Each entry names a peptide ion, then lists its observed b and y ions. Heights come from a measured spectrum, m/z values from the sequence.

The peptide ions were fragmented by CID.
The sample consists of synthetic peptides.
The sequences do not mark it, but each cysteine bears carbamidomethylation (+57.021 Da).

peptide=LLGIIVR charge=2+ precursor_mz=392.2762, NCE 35
175.119/2 "y1"
227.175/50 "b2"
274.187/4 "y2"
279.192/1 "y5 2+"
284.197/7 "b3"
335.734/5 "y6 2+"
387.271/17 "y3"
397.281/2 "b4"
500.355/3 "y4"
510.365/2 "b5"
557.377/100 "y5"
670.461/4 "y6"

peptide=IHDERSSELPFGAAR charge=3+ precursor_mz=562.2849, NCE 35
175.119/2 "y1"
246.156/1 "y2"
251.150/23 "b2"
309.672/45 "y6 2+"
366.177/10 "b3"
369.680/2 "b6 2+"
374.215/20 "y4"
413.196/2 "b7 2+"
477.717/49 "b8 2+"
495.220/1 "b4"
521.283/34 "y5"
534.259/76 "b9 2+"
582.786/14 "b10 2+"
595.817/2 "y11 2+"
618.336/84 "y6"
656.320/7 "b11 2+"
660.339/33 "y12 2+"
684.831/2 "b12 2+"
717.852/100 "y13 2+"
720.349/11 "b13 2+"
731.420/6 "y7"
755.868/2 "b14 2+"
786.382/11 "y14 2+"
860.462/2 "y8"
954.428/11 "b8"
1067.512/26 "b9"

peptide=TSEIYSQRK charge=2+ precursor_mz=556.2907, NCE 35
189.087/7 "b2"
259.656/2 "y4 2+"
303.214/8 "y2"
318.130/24 "b3"
397.730/14 "y6 2+"
431.214/19 "b4"
462.251/46 "y7 2+"
483.238/8 "b8 2+"
505.767/22 "y8 2+"
518.305/56 "y4"
594.277/5 "b5"
681.368/100 "y5"
794.452/34 "y6"
809.368/10 "b7"
923.495/15 "y7"
965.469/20 "b8"
1010.527/2 "y8"

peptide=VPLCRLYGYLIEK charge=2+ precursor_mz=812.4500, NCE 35
276.155/28 "y2"
389.239/24 "y3"
470.243/3 "b4"
480.260/7 "b8 2+"
502.324/17 "y4"
561.792/7 "b9 2+"
618.334/24 "b10 2+"
626.344/24 "b5"
657.847/21 "y10 2+"
665.387/17 "y5"
674.876/14 "b11 2+"
714.389/28 "y11 2+"
722.408/48 "y6"
739.428/66 "b6"
762.916/90 "y12 2+"
885.472/21 "y7"
902.492/55 "b7"
959.513/17 "b8"
998.556/17 "y8"
1122.576/66 "b9"
1154.657/7 "y9"
1235.661/83 "b10"
1314.688/10 "y10"
1348.745/100 "b11"
1477.787/52 "b12"

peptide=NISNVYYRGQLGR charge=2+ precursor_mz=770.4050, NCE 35
228.134/17 "b2"
232.140/11 "y2"
315.166/11 "b3"
343.706/6 "y6 2+"
345.224/11 "y3"
425.238/11 "y7 2+"
429.209/22 "b4"
473.283/17 "y4"
506.770/22 "y8 2+"
528.278/22 "b5"
530.305/100 "y5"
556.304/17 "y9 2+"
598.296/11 "b10 2+"
613.325/22 "y10 2+"
654.838/11 "b11 2+"
656.841/39 "y11 2+"
683.349/17 "b12 2+"
686.406/22 "y6"
691.341/17 "b6"
713.383/50 "y12 2+"
849.469/17 "y7"
854.404/6 "b7"
1010.505/39 "b8"
1012.532/22 "y8"
1067.527/11 "b9"
1195.585/17 "b10"
1308.670/17 "b11"
1312.676/6 "y11"
1365.691/56 "b12"

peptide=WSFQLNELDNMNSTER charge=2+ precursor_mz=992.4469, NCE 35
304.162/2 "y2"
405.209/10 "y3"
421.187/2 "b3"
492.241/21 "y4"
549.246/7 "b4"
606.284/36 "y5"
662.330/14 "b5"
718.328/4 "y12 2+"
737.325/21 "y6"
776.373/8 "b6"
782.357/7 "y13 2+"
851.368/53 "y7"
855.891/35 "y14 2+"
899.407/2 "y15 2+"
905.415/13 "b7"
966.395/100 "y8"
1018.499/7 "b8"
1079.479/73 "y9"
1133.526/22 "b9"
1208.521/40 "y10"
1247.569/6 "b10"
1322.564/86 "y11"
1378.610/12 "b11"
1435.648/42 "y12"
1492.653/7 "b12"
1563.707/12 "y13"
1579.685/4 "b13"
1680.732/1 "b14"
1710.775/3 "y14"
1809.775/4 "b15"